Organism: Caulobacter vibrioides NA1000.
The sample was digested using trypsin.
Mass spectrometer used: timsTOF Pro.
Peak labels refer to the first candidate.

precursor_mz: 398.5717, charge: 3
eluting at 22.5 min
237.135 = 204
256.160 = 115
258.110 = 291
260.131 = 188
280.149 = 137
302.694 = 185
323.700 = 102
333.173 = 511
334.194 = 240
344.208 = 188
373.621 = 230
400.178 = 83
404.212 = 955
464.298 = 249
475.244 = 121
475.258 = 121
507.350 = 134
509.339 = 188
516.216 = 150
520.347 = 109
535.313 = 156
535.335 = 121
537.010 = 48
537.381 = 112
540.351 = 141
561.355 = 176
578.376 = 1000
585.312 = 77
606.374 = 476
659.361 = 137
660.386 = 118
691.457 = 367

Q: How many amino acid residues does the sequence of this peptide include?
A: Residues: 12.

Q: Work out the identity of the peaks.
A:
333.173 → y3
404.212 → y4
475.258 → y5
659.361 → y7
464.298 → b4
535.335 → b5
606.374 → b6
237.135 → b2-NH3
334.194 → b3-NH3
578.376 → a6
258.110 → int AGE

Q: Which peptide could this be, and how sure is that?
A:
1. PRPLAAIAAGEK (0.99)